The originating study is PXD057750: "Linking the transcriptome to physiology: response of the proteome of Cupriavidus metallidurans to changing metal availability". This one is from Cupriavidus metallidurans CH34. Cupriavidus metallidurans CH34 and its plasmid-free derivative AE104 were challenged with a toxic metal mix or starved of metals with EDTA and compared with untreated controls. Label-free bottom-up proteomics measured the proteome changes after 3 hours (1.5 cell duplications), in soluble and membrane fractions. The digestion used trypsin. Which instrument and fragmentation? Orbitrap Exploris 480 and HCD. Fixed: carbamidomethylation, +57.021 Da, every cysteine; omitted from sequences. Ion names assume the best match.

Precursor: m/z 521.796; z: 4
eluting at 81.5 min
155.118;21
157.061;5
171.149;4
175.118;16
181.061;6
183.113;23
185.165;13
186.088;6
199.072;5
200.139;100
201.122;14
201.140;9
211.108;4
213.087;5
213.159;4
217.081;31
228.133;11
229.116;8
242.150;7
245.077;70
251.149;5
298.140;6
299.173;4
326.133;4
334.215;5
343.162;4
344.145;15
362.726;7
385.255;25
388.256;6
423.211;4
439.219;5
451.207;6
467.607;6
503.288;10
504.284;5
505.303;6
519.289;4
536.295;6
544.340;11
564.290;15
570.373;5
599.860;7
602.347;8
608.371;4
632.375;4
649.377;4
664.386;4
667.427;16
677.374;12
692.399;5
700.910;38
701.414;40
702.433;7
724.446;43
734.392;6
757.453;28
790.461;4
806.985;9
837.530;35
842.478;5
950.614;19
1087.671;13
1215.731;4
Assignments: 175.118 is y1, 385.255 is y3, 570.373 is y5, 667.427 is y6, 334.215 is y6 2+, 724.446 is y7, 362.726 is y7 2+, 242.150 is y7 3+, 837.530 is y8, 950.614 is y9, 1087.671 is y10, 544.340 is y10 2+, 1215.731 is y11, 608.371 is y11 2+, 700.910 is y13 2+, 467.607 is y13 3+, 757.453 is y14 2+, 505.303 is y14 3+, 806.985 is y15 2+, 228.133 is b2, 343.162 is b3, 599.860 is y11-NH3 2+, 692.399 is y13-NH3 2+, 211.108 is b2-NH3, 326.133 is b3-NH3, 200.139 is a2, 185.165 is internal-VI-CO, 186.088 is internal-GQ, 201.122 is internal-ID-CO, 213.159 is internal-VI, 217.081 is internal-DE-CO, 229.116 is internal-ID, 245.077 is internal-DE, 251.149 is internal-HL, 299.173 is internal-IGQ, 344.145 is internal-DEV, 451.207 is internal-GQQH, 201.140 is a2 iso1, 701.414 is y13 2+ iso1
Peptide matches:
  NIDEVIGQQHLLGPGKPLR (confidence 0.99)
Formula: C92H154N28O27
Backbone bonds with an ion: 14 of 18
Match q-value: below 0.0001
From protein: Replication-associated recombination protein A (ycaJ, Q1LQJ6)
Organism: Cupriavidus metallidurans
Observed mass: 2083.155 Da
Stretches of unproven order: N1-I2, G7-Q8, G15-K16, P17-L18